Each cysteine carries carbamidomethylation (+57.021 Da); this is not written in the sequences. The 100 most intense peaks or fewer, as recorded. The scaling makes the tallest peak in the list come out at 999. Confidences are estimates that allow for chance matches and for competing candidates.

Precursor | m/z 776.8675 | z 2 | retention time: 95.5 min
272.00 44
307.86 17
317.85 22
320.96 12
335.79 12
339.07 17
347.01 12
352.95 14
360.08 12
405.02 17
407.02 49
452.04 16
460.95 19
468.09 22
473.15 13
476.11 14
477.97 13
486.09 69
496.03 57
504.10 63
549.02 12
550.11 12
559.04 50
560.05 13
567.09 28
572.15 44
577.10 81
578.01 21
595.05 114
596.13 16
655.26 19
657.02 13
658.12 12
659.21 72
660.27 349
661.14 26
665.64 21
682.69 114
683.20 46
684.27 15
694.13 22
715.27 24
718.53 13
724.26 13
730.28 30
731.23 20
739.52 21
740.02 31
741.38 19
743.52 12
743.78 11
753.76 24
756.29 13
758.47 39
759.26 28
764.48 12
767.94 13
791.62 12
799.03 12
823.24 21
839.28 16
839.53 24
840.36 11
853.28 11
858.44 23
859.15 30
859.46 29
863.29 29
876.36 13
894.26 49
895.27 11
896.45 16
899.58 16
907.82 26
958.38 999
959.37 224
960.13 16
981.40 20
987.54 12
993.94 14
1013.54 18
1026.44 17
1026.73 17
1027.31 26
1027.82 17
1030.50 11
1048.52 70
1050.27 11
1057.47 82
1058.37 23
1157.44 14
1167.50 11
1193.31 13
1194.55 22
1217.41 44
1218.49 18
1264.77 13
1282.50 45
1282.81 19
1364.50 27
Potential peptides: {"STFCVPMASVIHGF": "99%"}
Mods: only the fixed ones | Chemical formula: C70H105N17O19S2 | Calculated monoisotopic mass: 1551.7214 Da | Mass error: -0.6 ppm | Bond coverage: 7 of 13 | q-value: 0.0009 | Termini: one end was not made by the enzyme | Residues whose order the peaks leave open: S1-T2, P6-M7, V10-F14
Peak annotations: y(5) at 572.15, y(6) +S at 659.21, y(7) +A at 730.28, y(9) +PM at 958.38, y(10) +V at 1057.47, y(11) +C at 1217.41, y(12) +F at 1364.50, y(12)++ at 682.69, b(4) at 496.03, b(5) +V at 595.05, b(7) +PM at 823.24, b(8) +A at 894.26, b(9) +S at 981.40, b(5)-H2O at 577.10, a(4) at 468.09, a(5) at 567.09, b(5)-H2O isotope at 578.01, b(5) isotope at 596.13, b(8) isotope at 895.27, y(9) isotope at 959.37, y(10) isotope at 1058.37, y(11) isotope at 1218.49

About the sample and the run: Biological source: Rhizobium cf. leguminosarum. Recorded for this sample: material: whole cell lysate; treatment: sulfoquinovose. Digest: trypsin. The instrument in this experiment was LTQ Orbitrap Elite; ions were fragmented by CID. Fragments were measured at unit resolution, so match them within 0.5 m/z.